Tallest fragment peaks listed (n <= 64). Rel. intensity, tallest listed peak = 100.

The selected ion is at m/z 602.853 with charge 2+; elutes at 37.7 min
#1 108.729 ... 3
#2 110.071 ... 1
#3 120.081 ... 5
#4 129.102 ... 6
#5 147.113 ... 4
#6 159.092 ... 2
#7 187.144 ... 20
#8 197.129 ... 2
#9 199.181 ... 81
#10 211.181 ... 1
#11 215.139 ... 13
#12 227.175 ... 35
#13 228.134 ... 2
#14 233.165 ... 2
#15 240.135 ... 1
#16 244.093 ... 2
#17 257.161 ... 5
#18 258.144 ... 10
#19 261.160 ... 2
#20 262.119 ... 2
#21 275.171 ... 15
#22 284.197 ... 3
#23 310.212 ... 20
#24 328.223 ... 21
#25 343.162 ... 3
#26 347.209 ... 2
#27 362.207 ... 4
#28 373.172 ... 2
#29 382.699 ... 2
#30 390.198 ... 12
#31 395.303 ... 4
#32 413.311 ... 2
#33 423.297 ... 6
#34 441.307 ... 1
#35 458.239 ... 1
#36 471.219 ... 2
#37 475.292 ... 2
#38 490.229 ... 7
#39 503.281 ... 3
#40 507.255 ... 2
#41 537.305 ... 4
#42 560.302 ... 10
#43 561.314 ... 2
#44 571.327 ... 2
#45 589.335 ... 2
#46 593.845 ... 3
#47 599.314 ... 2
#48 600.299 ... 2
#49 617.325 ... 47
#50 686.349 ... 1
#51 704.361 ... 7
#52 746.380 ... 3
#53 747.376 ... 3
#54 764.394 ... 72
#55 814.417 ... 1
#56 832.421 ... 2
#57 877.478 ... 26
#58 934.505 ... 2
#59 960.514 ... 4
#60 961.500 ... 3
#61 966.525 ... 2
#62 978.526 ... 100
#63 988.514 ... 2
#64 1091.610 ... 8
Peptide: IITLFGGLDQK
Confidence: confident
Modified residues: none
Backbone bonds with an ion: 10 of 10
Source protein: Uncharacterized protein (Amuc_0174, B2ULX4)
Position in protein: 115-125
Neutral mass: 1203.691 Da
What each peak is: 978.526 [y9+]; 199.181 [a2+]; 764.394 [y7+]; 617.325 [y6+]; 227.175 [b2+]; 877.478 [y8+]; 328.223 [b3+]; 310.212 [b3-H2O+]; 187.144 [internal IT-CO]; 275.171 [y2+]; 215.139 [internal IT]; 390.198 [y3+]; 560.302 [y5+]; 258.144 [y2-NH3+]; 1091.610 [y10+]; 423.297 [b4-H2O+]; 129.102 [y1-H2O+]; 257.161 [y2-H2O+]; 120.081 [F immonium]; 362.207 [internal TLF]; 960.514 [y9-H2O+]; 147.113 [y1+]; 537.305 [y10-H2O++]; 503.281 [y4+]; 343.162 [internal GGLD]; 593.845 [parent-H2O++]; 961.500 [y9-NH3+]; 746.380 [y7-H2O+]; 475.292 [internal ITLF]; 197.129 [internal IT-H2O]; 600.299 [y6-NH3+]; 233.165 [internal LF-CO]; 413.311 [a4+]; 382.699 [y7++]; 599.314 [y6-H2O+]; 373.172 [y3-NH3+]; 261.160 [internal LF]; 244.093 [internal DQ]; 228.134 [internal GGL]; 262.119 [internal FGG]; 441.307 [b4+]

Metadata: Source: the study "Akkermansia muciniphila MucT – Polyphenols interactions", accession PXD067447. In terms of species, the sample is from Akkermansia muciniphila ATCC BAA-835. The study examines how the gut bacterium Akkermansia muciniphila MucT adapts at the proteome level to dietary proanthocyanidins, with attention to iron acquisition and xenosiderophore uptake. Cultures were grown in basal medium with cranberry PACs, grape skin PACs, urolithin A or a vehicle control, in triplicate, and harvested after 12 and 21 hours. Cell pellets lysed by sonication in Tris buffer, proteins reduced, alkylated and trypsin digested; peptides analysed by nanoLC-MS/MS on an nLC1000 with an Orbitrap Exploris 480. Experimental condition: strain: MucT (ATCC BAA-835); material: cells; medium: basal medium; treatment: vehicle control; time: 12 h. Digestion enzyme: trypsin. MS/MS on Orbitrap Exploris 480, fragmentation by HCD.